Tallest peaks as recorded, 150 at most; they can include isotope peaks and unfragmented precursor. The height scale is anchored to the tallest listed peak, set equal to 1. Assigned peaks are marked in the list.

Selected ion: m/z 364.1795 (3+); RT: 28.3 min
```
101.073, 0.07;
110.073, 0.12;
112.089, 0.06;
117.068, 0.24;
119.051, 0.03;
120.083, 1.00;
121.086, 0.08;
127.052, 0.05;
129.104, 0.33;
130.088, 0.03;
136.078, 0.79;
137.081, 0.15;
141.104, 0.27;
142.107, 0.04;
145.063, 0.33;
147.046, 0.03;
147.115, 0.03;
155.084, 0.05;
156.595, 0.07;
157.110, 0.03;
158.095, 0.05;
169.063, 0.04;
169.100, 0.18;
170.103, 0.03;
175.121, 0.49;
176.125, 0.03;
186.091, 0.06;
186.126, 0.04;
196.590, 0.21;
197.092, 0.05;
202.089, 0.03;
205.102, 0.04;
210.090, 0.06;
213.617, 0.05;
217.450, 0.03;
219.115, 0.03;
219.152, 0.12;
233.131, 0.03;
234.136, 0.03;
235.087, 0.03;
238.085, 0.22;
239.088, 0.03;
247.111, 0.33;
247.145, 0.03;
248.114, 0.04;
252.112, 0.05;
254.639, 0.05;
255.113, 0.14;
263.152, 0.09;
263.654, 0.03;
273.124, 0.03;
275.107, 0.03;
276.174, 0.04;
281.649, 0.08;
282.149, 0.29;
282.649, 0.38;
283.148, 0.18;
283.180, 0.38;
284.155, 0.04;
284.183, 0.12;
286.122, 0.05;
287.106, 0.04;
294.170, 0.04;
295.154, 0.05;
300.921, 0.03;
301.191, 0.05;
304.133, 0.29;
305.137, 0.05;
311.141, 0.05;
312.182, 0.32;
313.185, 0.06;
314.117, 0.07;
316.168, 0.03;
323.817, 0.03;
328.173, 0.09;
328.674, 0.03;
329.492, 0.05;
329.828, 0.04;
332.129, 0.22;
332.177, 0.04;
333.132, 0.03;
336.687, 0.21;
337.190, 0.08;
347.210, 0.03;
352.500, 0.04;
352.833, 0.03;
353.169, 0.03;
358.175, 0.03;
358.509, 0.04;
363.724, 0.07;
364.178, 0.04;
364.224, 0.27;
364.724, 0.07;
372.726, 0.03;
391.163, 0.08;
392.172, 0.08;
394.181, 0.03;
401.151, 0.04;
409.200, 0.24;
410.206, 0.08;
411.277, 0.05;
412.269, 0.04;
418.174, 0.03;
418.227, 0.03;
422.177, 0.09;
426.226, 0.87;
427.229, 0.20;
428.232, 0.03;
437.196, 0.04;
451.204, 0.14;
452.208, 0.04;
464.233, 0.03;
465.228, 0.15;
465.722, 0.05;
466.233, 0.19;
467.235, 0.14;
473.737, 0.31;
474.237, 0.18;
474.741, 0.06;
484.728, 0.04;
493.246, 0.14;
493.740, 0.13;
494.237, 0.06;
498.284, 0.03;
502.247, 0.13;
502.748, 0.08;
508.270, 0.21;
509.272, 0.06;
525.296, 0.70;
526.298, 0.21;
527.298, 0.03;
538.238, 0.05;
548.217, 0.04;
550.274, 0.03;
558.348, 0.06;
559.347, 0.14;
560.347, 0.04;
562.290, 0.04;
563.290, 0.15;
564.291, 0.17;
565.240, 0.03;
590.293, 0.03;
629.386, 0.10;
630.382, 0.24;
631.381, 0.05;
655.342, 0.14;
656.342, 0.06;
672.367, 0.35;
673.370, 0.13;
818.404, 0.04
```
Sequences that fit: no peptide assigned
Measured neutral mass: 1089.517 Da

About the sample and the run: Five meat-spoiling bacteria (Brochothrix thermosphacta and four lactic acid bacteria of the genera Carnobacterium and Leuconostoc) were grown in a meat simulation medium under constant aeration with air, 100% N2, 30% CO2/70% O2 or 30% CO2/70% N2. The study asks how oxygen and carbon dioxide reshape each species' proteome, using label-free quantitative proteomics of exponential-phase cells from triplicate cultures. Proteolysis: trypsin. Setup: Q Exactive HF-X, HCD.